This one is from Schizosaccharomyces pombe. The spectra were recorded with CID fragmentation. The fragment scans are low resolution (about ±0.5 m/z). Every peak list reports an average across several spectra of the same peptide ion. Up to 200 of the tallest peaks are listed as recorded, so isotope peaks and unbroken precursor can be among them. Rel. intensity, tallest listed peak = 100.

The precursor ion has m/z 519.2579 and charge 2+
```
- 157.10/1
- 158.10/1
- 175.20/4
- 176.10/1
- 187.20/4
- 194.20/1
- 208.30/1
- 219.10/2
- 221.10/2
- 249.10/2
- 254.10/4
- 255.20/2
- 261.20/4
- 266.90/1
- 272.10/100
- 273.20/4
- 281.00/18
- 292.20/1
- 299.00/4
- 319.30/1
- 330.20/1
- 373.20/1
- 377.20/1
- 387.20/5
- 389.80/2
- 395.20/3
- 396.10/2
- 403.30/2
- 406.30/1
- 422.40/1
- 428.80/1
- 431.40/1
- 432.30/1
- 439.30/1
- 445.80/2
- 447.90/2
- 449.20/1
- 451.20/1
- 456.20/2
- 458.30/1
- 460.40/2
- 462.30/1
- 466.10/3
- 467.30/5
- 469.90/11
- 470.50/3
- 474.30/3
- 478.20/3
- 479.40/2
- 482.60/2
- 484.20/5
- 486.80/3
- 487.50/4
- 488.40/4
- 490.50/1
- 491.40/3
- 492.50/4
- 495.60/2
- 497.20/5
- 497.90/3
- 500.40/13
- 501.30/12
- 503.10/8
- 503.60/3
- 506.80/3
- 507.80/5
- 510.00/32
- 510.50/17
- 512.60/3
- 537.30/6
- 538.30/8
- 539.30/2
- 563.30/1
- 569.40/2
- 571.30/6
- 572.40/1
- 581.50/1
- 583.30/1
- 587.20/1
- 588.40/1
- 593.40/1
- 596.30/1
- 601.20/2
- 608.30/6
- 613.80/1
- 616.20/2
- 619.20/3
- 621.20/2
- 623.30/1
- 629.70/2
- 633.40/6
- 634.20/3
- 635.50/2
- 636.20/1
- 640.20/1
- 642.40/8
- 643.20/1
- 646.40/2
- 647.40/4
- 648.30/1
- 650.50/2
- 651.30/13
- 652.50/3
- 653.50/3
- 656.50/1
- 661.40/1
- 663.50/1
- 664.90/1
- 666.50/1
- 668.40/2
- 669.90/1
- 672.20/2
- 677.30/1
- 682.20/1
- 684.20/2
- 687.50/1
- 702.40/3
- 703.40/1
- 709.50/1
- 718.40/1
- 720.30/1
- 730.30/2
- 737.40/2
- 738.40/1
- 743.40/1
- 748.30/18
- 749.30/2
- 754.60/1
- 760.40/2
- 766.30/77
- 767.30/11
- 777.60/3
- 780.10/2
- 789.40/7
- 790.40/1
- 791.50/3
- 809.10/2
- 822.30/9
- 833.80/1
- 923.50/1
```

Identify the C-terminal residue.
Residue: arginine (R).

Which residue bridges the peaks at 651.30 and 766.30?
The peaks are 115.00 apart, matching aspartate (D) with residue mass 115.03.

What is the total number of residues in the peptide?
9 residues long.

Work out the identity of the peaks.
175.20	y1
221.10	a2
272.10	y2
387.20	y3
467.30	b4
500.40	y4
510.00	prec-18^2
538.30	b5
539.30	b5 isotope
571.30	y5
572.40	y5 isotope
633.40	b6-18
642.40	y6
651.30	b6
748.30	b7-18
749.30	b7-18 isotope
766.30	b7
767.30	b7 isotope
789.40	y7
790.40	y7 isotope

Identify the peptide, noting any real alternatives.
* FTM(ox)AALDPR (confidence 0.99)

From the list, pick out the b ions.
b4, b5, b6 and b7.

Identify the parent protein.
Probable peptidyl-prolyl cis-trans isomerase C27F1.06c (SPAC27F1.06c, Q10175), residues 36 to 44.

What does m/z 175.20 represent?
The signal at m/z 175.20 is annotated y1: the last residue (R), charge 1+.